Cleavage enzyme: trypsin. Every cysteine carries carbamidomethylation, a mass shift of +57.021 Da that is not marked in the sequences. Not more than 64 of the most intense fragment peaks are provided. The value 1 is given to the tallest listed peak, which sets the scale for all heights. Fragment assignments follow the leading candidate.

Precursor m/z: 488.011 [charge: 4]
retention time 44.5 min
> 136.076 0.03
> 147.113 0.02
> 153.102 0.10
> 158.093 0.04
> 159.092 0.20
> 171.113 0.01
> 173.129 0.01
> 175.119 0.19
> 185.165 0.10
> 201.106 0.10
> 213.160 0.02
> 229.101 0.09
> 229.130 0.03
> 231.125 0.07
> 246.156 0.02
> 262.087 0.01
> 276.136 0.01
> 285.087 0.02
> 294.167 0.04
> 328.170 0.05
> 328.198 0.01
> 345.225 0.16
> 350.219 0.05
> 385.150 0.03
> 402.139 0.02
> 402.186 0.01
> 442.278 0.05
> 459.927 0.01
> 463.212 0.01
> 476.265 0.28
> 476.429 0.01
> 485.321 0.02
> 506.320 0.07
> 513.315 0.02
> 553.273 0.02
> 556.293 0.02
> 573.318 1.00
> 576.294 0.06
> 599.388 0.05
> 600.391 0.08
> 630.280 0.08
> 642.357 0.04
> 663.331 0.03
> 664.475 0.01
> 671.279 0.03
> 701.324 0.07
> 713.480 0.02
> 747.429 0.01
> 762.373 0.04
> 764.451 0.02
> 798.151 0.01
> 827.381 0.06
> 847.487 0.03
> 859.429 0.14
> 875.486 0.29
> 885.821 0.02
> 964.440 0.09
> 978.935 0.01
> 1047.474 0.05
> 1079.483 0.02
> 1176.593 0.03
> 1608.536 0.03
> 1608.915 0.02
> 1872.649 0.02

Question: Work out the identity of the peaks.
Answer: {"y1": 175.119, "y2": 246.156, "y3": 345.225, "y4": 476.265, "y5": 573.318, "b2": 213.160, "b3": 350.219, "b4": 506.320, "b7": 747.429, "b8": 875.486, "b10": 1176.593, "y1-NH3": 158.093, "y2-NH3": 229.130, "y3-NH3": 328.198, "y5-NH3": 556.293, "a2": 185.165, "a8": 847.487, "VA internal": 171.113, "PM-CO internal": 201.106, "PM internal": 229.101, "HR internal": 294.167, "VPM internal": 328.170, "PSGQWD internal": 671.279, "immonium W": 159.092}

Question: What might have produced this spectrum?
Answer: VLHRPSGQWDTVPMVAR (confidence 0.99)

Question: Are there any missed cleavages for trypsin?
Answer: Zero.